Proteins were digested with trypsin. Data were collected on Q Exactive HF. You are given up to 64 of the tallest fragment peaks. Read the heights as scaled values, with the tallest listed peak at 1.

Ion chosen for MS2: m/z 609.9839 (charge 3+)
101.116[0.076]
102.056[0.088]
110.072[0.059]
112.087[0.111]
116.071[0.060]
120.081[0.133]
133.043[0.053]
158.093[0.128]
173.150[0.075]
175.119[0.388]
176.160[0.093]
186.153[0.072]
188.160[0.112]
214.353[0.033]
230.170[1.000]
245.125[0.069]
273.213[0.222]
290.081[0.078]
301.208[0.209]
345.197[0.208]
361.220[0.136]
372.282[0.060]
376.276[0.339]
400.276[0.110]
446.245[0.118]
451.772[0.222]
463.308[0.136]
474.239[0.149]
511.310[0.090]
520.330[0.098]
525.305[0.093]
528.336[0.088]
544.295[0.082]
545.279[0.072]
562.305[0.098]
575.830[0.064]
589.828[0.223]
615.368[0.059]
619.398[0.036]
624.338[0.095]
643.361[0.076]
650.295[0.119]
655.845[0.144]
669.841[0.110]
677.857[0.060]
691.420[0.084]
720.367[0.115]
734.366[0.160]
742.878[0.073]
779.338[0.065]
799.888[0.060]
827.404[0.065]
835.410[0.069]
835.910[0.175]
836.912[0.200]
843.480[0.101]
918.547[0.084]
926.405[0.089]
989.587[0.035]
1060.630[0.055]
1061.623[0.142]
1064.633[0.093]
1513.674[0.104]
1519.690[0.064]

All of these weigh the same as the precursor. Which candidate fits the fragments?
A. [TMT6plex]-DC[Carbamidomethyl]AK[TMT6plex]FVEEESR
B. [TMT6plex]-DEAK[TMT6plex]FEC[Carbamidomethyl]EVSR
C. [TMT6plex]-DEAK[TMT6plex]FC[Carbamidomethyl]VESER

B, peptide [TMT6plex]-DEAK[TMT6plex]FEC[Carbamidomethyl]EVSR.

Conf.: 99%
Fragment annotation: 230.17 = tag ion | 175.12 = y1+ | 589.83 = b6++ | 451.77 = b4++ | 345.20 = b1+ | 734.37 = b8++ | 474.24 = b2+ | 361.22 = y3+ | 120.08 = Imm-F | 158.09 = y1-NH3+ | 650.30 = y5+ | 446.25 = a2+ | 112.09 = Imm-R-NH3 | 669.84 = b7++ | 525.31 = b5++ | 926.41 = y7+ | 102.06 = Imm-E | 545.28 = b3+ | 245.13 = y2-NH3+ | 779.34 = y6+ | 827.40 = b10++ | 677.86 = y9++ | 133.04 = Imm-C(cam)